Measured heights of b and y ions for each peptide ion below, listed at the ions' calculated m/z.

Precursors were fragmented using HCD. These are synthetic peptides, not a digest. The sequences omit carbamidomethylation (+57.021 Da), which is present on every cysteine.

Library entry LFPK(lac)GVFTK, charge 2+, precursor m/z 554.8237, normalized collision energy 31
147.113 ... 24 = y1 / 248.160 ... 9 = y2 / 261.160 ... 16 = b2 / 358.213 ... 1 = b3 / 376.221 ... 1 = y6^2+ / 395.229 ... 8 = y3 /
424.747 ... 100 = y7^2+ / 494.297 ... 3 = y4 / 498.282 ... 6 = y8^2+ / 551.319 ... 22 = y5 / 714.419 ... 1 = b6 / 751.435 ... 12 = y6 /
848.488 ... 93 = y7 / 995.556 ... 4 = y8

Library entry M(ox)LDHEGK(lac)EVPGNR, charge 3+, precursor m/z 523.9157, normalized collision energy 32
175.119 ... 12 = y1 / 222.122 ... 22 = y4^2+ / 261.127 ... 3 = b2 / 271.656 ... 1 = y5^2+ / 289.162 ... 2 = y2 / 336.177 ... 1 = y6^2+ /
346.183 ... 9 = y3 / 350.142 ... 4 = b6^2+ / 376.154 ... 1 = b3 / 443.236 ... 100 = y4 / 450.200 ... 8 = b7^2+ / 513.213 ... 2 = b4 /
514.721 ... 9 = b8^2+ / 542.305 ... 7 = y5 / 597.797 ... 1 = y10^2+ / 641.293 ... 1 = b11^2+ / 642.255 ... 2 = b5 / 655.310 ... 1 = y11^2+ /
671.347 ... 10 = y6 / 699.277 ... 5 = b6 / 711.852 ... 3 = y12^2+ / 871.463 ... 1 = y7 / 899.393 ... 10 = b7 / 928.485 ... 1 = y8 /
1028.435 ... 13 = b8 / 1057.527 ... 1 = y9 / 1127.504 ... 4 = b9

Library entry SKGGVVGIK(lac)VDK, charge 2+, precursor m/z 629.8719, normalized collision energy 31
147.113 ... 44 = y1 / 216.134 ... 46 = b2 / 262.140 ... 28 = y2 / 273.156 ... 3 = b3 / 361.208 ... 11 = y3 / 429.246 ... 19 = b5 /
528.314 ... 16 = b6 / 561.324 ... 25 = y4 / 586.356 ... 9 = y11^2+ / 674.408 ... 2 = y5 / 698.420 ... 6 = b8 / 731.430 ... 35 = y6 /
830.498 ... 30 = y7 / 929.567 ... 1 = y8 / 986.588 ... 7 = y9 / 997.604 ... 1 = b10 / 1043.609 ... 100 = y10